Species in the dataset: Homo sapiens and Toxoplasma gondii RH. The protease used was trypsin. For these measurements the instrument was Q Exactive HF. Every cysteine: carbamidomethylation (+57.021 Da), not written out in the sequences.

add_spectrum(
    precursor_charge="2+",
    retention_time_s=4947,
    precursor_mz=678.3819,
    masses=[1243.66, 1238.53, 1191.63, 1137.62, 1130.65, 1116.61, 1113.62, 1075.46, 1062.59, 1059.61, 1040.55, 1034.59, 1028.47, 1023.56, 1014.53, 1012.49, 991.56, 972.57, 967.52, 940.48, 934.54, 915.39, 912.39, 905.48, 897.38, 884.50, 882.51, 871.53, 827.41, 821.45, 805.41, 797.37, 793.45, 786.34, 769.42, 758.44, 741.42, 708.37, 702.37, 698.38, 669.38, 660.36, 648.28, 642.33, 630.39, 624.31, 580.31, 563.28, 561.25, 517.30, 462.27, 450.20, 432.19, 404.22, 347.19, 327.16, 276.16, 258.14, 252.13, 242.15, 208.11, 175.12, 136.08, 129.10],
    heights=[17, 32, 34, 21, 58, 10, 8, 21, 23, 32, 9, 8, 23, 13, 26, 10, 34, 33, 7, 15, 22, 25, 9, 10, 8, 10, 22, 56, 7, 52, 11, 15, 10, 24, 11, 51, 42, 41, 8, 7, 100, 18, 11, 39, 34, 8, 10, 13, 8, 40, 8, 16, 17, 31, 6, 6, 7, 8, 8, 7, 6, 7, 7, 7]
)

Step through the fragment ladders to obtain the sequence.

At charge 2+, a precursor m/z of 678.3819 gives a neutral mass of 1354.749 Da.

y fragments, read from the C-terminus, starting with one water and one proton (19.018):
y2 276.16: +257.14 = a gap that may be E + K, or R + T (this step gives no order)
y3 347.19: +71.03 = A
y4 404.22: +57.03 = G
y5 517.30: +113.08 = L/I
y6 630.39: +113.09 = L/I
y7 758.44: +128.05 = Q
y8 871.53: +113.09 = L/I
y9 972.57: +101.04 = T
y10 1059.61: +87.04 = S
y11 1130.65: +71.04 = A
Spacing between the final y ion and MH+: 225.11 = a gap that may be P + Q (this step gives no order)

Partial sequence: [225.11 Da]ASTLQLLGA[257.14 Da]. Leu and Ile weigh the same, so both are written L.

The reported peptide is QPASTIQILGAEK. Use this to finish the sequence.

The gap of 225.11 is QP, calculated 225.111.
The gap of 257.14 is EK, calculated 257.138.
The whole peptide comes to 1354.746 Da, against 1354.749 measured.

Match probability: 99%
Peak annotations: 129.10 y1-H2O | 208.11 b2-H2O | 242.15 int IQ | 258.14 y2-H2O | 276.16 y2 | 347.19 y3 | 404.22 y4 | 517.30 y5 | 580.31 b6-H2O | 630.39 y6 | 669.38 prec-H2O²⁺ | 708.37 b7-H2O | 741.42 y7-NH3 | 758.44 y7 | 821.45 b8-H2O | 871.53 y8 | 934.54 b9-H2O | 972.57 y9 | 991.56 b10-H2O | 1059.61 y10 | 1062.59 b11-H2O | 1113.62 y11-NH3 | 1130.65 y11 | 1191.63 b12-H2O
Probably mixed in: DKLVGAIVYYDGQHNDAR/3 at m/z 678.68, with 175.12 y1 | 797.37 y7 | 912.39 y8 | 1075.46 y9 | 1238.53 y10